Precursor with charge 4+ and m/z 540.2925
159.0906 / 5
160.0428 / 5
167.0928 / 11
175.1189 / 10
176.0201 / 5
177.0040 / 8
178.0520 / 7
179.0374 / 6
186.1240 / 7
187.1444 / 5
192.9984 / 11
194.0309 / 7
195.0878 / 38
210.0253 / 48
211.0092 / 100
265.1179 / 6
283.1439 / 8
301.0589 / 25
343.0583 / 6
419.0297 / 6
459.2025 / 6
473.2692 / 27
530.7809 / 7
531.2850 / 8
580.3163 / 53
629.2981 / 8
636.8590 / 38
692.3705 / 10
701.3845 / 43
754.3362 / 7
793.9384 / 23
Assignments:
m/z 580.32: y9++
m/z 701.38: y11++
m/z 636.86: y10++
m/z 195.09: b2
m/z 473.27: y7++
m/z 793.94: y13++
m/z 167.09: a2
m/z 692.37: y11-H2O++
m/z 175.12: y1
m/z 531.29: y8++ iso1
m/z 629.30: b6
m/z 186.12: internal GK
m/z 530.78: y8++
m/z 265.12: internal YT
m/z 459.20: b4
Assignment: GHYTIGKEIVDLC[+57.0215]LDRIR (confidence 0.99)
PTMs: carbamidomethylation on C13
Elemental formula: C94H156N28O28S
Mass error: +2.1 ppm
Bonds covered: 10 of 17
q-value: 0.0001

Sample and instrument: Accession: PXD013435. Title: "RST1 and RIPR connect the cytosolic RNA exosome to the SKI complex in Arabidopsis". The sample was obtained from Arabidopsis thaliana. Conditions of this sample: strain: Col-0; material: flower buds. Enzyme: trypsin. Instrument for these spectra: Q Exactive.